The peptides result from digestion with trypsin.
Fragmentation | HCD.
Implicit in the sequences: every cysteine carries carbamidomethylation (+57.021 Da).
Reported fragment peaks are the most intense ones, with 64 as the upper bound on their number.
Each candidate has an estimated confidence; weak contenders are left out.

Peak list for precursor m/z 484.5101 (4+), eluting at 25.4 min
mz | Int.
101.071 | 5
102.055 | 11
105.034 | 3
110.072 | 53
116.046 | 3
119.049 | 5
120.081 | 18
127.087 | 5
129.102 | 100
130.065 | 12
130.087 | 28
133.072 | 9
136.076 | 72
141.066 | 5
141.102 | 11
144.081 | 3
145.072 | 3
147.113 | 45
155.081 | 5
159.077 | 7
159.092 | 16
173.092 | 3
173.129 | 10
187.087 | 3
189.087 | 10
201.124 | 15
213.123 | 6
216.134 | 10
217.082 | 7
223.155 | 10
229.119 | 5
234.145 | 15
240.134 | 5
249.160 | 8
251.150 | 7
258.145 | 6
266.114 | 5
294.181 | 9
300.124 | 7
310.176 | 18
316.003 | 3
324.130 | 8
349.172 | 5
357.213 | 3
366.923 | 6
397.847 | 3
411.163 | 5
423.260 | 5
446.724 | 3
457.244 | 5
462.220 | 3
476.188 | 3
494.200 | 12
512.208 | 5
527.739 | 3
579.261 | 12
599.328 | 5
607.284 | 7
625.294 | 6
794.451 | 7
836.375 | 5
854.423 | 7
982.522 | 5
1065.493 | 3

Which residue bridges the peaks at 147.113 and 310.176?
The gap comes to 163.063. The residue that fits is tyrosine (Y), residue mass 163.063.

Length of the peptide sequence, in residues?
Peptide length = 17 residues.

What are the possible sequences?
DAHSTLLSKKETSNLYK - high

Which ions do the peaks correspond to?
ion	m/z
y1	147.113
y2	310.176
y3	423.260
y7	854.423
y8	982.522
y10²⁺	599.328
b3	324.130
b4	411.163
b5	512.208
b6	625.294
y1-H2O	129.102
y1-NH3	130.087
b5-H2O	494.200
b6-H2O	607.284
a2	159.077
internal LS-CO	173.129
internal ST	189.087
internal LS	201.124
internal SK	216.134
internal KE-H2O	240.134
internal KE	258.145
E immonium	102.055
H immonium	110.072
Y immonium	136.076

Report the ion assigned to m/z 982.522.
Ion: y8. m/z: 982.522. Corresponds to the last 8 residues (KETSNLYK), charge 1+.

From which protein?
Protein NipSnap homolog 1 (Nipsnap1, O55125), residues 57 to 73.

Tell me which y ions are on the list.
y1, y2, y3, y7, y8 and y10.

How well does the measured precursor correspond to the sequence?
Calc. m/z 484.5100, error +0.2 ppm.